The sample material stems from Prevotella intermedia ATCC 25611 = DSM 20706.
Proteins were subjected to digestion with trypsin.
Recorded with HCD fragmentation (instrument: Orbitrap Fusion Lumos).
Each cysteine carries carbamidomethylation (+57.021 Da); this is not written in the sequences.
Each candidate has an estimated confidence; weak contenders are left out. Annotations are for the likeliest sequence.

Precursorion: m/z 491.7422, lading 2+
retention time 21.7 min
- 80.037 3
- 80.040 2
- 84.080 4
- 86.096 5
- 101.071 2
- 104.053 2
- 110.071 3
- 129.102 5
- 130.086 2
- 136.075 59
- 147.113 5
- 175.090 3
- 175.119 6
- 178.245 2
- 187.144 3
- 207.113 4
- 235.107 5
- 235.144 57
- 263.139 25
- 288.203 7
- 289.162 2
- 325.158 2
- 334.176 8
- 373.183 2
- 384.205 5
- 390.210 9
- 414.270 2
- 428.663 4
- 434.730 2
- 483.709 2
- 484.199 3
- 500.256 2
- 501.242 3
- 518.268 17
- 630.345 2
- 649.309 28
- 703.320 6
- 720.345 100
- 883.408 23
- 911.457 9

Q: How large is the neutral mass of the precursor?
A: 981.470 Da, the result of (m/z minus 1.00728) times 2.

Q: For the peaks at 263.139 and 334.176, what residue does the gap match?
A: Gap 71.037: alanine (A), residue mass 71.037.

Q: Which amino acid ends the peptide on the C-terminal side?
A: Arginine (R).

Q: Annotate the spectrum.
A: 175.119 [y1 +R], 289.162 [y2 +N], 390.210 [y3 +T], 518.268 [y4 +Q], 649.309 [y5 +M], 325.158 [y5²⁺], 720.345 [y6 +A], 883.408 [y7 +Y], 263.139 [b2 +VY], 334.176 [b3 +A], 373.183 [y3-NH3], 500.256 [y4-H2O], 501.242 [y4-NH3], 703.320 [y6-NH3], 235.144 [a2], 207.113 [int(YA-CO)], 235.107 [int(YA)], 101.071 [Q immonium], 104.053 [M immonium], 136.075 [Y immonium]

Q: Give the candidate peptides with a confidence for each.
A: VYAMQTNR (0.99)

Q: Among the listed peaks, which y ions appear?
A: y1, y2, y3, y4, y5, y6 and y7.

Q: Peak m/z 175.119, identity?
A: m/z 175.119 corresponds to y1, i.e. the last residue (R), charge 1+.

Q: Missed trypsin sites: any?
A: None.